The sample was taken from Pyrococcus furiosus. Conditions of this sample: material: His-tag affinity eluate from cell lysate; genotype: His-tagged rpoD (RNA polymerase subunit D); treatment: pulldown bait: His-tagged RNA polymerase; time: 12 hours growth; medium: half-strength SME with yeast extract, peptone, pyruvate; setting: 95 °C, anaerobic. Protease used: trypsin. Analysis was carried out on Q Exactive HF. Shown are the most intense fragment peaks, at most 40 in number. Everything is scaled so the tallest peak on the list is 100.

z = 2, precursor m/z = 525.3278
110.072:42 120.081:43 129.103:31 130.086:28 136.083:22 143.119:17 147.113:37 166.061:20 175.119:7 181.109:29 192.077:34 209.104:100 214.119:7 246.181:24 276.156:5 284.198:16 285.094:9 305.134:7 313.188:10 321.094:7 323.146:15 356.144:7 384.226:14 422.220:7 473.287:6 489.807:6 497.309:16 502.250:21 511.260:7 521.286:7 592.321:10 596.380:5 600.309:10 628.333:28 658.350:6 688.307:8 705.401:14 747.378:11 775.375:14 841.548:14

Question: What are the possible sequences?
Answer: AHNVVALVVK (almost certain)

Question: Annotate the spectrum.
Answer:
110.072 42 H immonium
120.081 43 ?
129.103 31 y_1-18
130.086 28 y_1-17
136.083 22 ?
143.119 17 ?
147.113 37 y_1
166.061 20 ?
175.119 7 ?
181.109 29 a_2
192.077 34 ?
209.104 100 b_2
214.119 7 internal NV
246.181 24 y_2
276.156 5 ?
284.198 16 internal VAL
285.094 9 ?
305.134 7 b_3-18
313.188 10 internal NVV
321.094 7 ?
323.146 15 b_3
356.144 7 ?
384.226 14 internal NVVA
422.220 7 b_4
473.287 6 ?
489.807 6 y_9(2+)
497.309 16 ?
502.250 21 ?
511.260 7 ?
521.286 7 b_5
592.321 10 b_6
596.380 5 ?
600.309 10 ?
628.333 28 ?
658.350 6 ?
688.307 8 ?
705.401 14 b_7
747.378 11 ?
775.375 14 ?
841.548 14 y_8

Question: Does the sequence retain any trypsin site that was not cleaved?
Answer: No site was missed.

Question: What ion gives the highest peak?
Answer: The identity of the m/z 209.104 peak is b_2: the first 2 residues (AH), charge 1+.